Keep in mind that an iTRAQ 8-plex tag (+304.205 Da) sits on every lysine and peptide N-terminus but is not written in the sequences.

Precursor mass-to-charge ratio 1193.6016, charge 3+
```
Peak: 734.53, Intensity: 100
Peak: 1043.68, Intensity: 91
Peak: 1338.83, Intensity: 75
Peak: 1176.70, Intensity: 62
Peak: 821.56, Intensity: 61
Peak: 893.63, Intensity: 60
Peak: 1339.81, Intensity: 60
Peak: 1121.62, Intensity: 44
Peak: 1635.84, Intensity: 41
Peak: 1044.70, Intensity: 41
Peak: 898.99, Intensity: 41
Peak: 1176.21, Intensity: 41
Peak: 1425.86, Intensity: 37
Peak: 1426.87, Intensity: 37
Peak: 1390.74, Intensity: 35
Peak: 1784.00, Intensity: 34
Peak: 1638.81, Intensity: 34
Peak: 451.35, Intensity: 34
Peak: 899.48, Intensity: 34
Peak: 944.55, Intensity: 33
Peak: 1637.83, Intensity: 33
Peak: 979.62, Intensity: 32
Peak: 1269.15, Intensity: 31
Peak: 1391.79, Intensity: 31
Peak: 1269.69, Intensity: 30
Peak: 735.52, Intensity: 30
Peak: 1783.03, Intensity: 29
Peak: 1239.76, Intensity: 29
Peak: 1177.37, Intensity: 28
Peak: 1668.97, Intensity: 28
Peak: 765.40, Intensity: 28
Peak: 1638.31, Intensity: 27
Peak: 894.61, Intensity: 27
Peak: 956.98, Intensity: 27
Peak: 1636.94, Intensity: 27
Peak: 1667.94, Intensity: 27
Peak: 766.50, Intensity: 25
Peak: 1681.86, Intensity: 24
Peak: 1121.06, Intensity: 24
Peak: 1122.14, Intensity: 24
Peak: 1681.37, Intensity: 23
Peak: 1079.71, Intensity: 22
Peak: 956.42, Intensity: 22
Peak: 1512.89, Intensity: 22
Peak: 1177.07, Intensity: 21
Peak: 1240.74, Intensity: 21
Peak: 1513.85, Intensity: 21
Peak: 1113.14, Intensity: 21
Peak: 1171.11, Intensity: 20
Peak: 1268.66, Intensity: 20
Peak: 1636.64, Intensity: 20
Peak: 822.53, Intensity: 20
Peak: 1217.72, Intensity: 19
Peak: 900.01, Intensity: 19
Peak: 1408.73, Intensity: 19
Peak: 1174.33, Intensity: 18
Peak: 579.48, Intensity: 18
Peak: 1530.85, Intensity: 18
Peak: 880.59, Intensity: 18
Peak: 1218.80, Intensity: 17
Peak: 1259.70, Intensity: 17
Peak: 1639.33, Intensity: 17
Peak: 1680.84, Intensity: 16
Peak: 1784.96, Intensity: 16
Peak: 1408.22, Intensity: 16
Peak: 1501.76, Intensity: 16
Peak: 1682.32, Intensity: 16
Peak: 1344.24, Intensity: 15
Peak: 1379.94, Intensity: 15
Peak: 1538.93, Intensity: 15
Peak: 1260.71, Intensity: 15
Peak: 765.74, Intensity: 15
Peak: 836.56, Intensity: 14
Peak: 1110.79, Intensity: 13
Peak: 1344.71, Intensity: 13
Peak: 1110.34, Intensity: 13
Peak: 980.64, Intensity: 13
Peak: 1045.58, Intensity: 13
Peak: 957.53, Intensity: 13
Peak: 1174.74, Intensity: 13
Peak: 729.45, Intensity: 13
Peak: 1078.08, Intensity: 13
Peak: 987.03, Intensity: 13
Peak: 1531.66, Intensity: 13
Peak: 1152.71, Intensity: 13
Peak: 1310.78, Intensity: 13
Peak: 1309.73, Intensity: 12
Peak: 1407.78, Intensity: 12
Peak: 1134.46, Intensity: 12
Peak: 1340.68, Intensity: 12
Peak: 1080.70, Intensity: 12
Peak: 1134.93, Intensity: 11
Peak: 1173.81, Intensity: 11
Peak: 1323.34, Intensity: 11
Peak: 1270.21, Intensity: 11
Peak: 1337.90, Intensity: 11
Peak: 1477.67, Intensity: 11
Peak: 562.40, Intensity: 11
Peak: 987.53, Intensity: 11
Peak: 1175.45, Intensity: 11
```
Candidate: SFVQNYPVVSIEDPFDQDDWGAWQK
Conf.: 99%
PTMs: only the fixed ones; Chemical formula: C151[13C]14H236N38[15N]2O49; Precursor mass error: +6.0 ppm; Explained intensity: 39%; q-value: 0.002; Protein: Alpha-enolase (Eno1, P17182); Taxon: Mus musculus; Residues whose order the peaks leave open: S1-N5, P7-V8, P14-Q17
Assigned peaks: 1043.68: b6, 1338.83: b9, 1176.70: y7-H2O, 893.63: y5, 1339.81: b9 13C, 1044.70: b6 13C, 898.99: y12^2, 1425.86: b10, 1426.87: b10 13C, 1784.00: b13 13C, 451.35: y1, 1783.03: b13, 1239.76: b8, 1668.97: b12 13C, 765.40: y3, 894.61: y5 13C, 1667.94: b12, 1681.86: y11-H2O, 1121.06: y16^2, 1079.71: y6, 1240.74: b8 13C, 1268.66: y19^2, 579.48: y2, 880.59: b5, 1538.93: b11, 836.56: y4, 1310.78: a9, 1309.73: y8, 1080.70: y6 13C, 562.40: y2-NH3

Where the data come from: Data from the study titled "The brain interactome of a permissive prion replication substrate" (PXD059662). Sample from Mus musculus. Experimental condition: material: brain; treatment: in vivo formaldehyde crosslinking (transcardiac perfusion); extract: anti-PrP immunoprecipitation eluate (HuM-D18 Fab), tryptic peptides. Proteins were digested with trypsin. MS2 spectra: CID, acquired on Orbitrap Fusion. Fragment tolerance: 0.5 m/z.